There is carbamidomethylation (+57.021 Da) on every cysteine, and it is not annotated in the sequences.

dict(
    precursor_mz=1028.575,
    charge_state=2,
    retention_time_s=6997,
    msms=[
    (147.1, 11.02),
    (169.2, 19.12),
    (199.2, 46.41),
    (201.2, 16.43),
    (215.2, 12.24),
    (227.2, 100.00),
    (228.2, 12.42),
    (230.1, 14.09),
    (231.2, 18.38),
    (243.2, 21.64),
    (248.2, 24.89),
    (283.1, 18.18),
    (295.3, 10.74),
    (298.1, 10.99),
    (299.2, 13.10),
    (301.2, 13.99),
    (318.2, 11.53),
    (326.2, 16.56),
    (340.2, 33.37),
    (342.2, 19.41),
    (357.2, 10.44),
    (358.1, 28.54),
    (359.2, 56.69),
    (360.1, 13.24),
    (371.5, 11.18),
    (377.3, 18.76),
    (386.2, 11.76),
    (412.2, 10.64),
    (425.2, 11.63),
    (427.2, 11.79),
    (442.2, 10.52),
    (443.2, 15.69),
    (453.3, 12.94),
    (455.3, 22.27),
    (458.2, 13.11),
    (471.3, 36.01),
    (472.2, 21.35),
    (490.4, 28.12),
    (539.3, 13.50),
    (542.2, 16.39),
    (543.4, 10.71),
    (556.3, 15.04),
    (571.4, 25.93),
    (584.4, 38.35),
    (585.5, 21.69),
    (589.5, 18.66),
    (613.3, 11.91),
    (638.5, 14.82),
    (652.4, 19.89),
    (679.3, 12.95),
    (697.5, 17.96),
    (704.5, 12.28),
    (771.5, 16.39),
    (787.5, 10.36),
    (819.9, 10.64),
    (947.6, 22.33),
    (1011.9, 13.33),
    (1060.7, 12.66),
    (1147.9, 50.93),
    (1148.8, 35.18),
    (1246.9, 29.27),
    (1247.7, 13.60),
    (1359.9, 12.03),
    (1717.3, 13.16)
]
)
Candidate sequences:
* LLLLDELVSLENDVIETK, 99%
Mods: none; Elemental formula: C92H158N20O32; Calculated mass: 2055.1351 Da; Intensity explained: 48%; Backbone bonds with an ion: 14 of 17; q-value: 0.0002; Neutral mass: 2055.135 Da
Fragment annotation: 147.1 [y1], 248.2 [y2], 377.3 [y3], 490.4 [y4], 589.5 [y5], 704.5 [y6], 947.6 [y8], 1060.7 [y9], 1147.9 [y10], 1246.9 [y11], 1359.9 [y12], 227.2 [b2], 340.2 [b3], 453.3 [b4], 697.5 [b6], 231.2 [y2-NH3], 359.2 [y3-H2O], 571.4 [y5-H2O], 199.2 [a2], 360.1 [y3-H2O M+1], 1148.8 [y10 M+1], 1247.7 [y11 M+1]

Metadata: Digestion: trypsin. Peptides were fragmented with HCD. Low-resolution MS/MS; allow 0.5 m/z on fragment masses.